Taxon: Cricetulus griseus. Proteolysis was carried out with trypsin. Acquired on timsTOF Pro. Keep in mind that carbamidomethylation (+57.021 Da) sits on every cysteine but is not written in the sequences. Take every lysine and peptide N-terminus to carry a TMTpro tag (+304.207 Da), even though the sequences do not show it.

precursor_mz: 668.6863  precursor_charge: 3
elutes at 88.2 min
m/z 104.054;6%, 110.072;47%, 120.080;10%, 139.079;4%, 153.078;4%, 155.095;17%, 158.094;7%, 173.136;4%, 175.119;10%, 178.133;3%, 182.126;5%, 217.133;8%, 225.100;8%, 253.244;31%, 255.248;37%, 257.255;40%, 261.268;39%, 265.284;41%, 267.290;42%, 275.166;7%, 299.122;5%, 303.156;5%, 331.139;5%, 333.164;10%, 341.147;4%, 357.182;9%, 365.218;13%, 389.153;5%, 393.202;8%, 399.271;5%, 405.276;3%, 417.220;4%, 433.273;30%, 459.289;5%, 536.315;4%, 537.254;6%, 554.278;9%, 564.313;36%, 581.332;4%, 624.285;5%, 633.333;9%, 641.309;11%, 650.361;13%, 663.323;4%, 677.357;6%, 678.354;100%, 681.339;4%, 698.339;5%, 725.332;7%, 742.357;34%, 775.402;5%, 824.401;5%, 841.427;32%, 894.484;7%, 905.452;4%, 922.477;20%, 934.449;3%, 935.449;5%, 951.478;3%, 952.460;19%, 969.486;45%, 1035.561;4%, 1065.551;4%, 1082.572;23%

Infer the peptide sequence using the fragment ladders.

The neutral mass is 2003.037 Da for the 3+ precursor at m/z 668.6863.

Here is the y series, read from the C-terminus and starting from water plus a proton (19.018):
y1 175.119: +156.101 = R
y3 417.220: +242.101 = a mass that would fit N + Q
y4 554.278: +137.058 = H
y5 641.309: +87.031 = S
y6 742.357: +101.048 = T
y7 841.427: +99.070 = V
y8 969.486: +128.059 = Q
y9 1082.572: +113.086 = L/I
Taking the last y ion from MH+ leaves 921.47 = an unresolved gap

The b ladder begins at 1.007 (a proton) and is read from the N-terminus:
b1 433.273: +432.266 = Q with the terminal +304.21
b2 564.313: +131.040 = M
b3 678.354: +114.041 = N
b4 775.402: +97.048 = P
b5 922.477: +147.075 = F
b6 1035.561: +113.084 = L/I

That gives QMNPFLQVTSH[242.101]R; these steps do not settle the rest. Read L as L or I.

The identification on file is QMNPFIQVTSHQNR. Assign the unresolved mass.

242.101 = QN (calculated 242.102)
Total: 2003.033 Da calculated, 2003.037 Da from the precursor.

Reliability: 0.99
Matched peaks: 104.054 (M immonium), 110.072 (H immonium), 120.080 (F immonium), 158.094 (y1-NH3+), 175.119 (y1+), 225.100 (int(SH)), 405.276 (a1+), 417.220 (y3+), 433.273 (b1+), 536.315 (a2+), 537.254 (y4-NH3+), 554.278 (y4+), 564.313 (b2+), 624.285 (y5-NH3+), 641.309 (y5+), 650.361 (a3+), 678.354 (b3+), 725.332 (y6-NH3+), 742.357 (y6+), 775.402 (b4+), 824.401 (y7-NH3+), 841.427 (y7+), 894.484 (a5+), 905.452 (b5-NH3+), 922.477 (b5+), 951.478 (y8-H2O+), 952.460 (y8-NH3+), 969.486 (y8+), 1035.561 (b6+), 1065.551 (y9-NH3+), 1082.572 (y9+)